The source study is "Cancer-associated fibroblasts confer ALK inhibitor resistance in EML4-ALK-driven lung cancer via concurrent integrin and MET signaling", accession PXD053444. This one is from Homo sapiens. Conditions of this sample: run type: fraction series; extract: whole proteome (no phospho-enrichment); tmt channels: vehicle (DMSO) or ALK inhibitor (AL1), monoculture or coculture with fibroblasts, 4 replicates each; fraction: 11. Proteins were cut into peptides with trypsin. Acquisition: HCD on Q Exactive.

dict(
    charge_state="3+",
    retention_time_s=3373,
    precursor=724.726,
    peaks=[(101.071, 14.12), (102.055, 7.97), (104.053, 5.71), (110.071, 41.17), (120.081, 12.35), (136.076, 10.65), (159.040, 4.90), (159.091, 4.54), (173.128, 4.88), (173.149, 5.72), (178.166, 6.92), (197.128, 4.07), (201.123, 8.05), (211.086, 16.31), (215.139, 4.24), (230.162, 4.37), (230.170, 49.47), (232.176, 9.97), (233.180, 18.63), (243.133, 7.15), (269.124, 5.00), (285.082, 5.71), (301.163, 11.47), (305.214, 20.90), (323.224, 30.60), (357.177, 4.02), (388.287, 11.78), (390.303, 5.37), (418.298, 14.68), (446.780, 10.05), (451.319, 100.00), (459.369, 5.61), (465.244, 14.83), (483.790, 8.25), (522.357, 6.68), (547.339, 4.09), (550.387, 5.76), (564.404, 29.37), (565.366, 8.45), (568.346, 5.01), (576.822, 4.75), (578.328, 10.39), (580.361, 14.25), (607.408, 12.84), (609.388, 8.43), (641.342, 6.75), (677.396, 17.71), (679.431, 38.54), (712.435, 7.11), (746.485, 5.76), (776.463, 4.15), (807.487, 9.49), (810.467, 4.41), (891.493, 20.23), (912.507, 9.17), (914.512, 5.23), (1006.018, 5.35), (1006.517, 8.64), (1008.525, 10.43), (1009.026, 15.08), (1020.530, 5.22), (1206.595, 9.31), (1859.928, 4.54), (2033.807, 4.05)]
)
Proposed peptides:
- (+304.21)-C(+57.02)LVVDEADRMVEK(+304.21) (99%)
Explained intensity: 37%
Backbone bonds with an ion: 11 of 12
Organism: Homo sapiens
Precursor neutral mass: 2171.156 Da
Order not fixed by the main ion series: A7-D8
Assigned peaks: 451.32 (y1 +K(+304.21)), 580.36 (y2 +E), 679.43 (y3 +V), 810.47 (y4 +M), 483.79 (y5 2+ +R), 576.82 (y7 2+ +AD), 641.34 (y8 2+ +E), 465.24 (b1 +(+304.21)-C(+57.02)), 578.33 (b2 +L), 677.40 (b3 +V), 776.46 (b4 +V), 891.49 (b5 +D), 1020.53 (b6 +E), 1206.60 (b8 +AD), 102.06 (Imm-E), 104.05 (Imm-M), 305.21 (intact tag)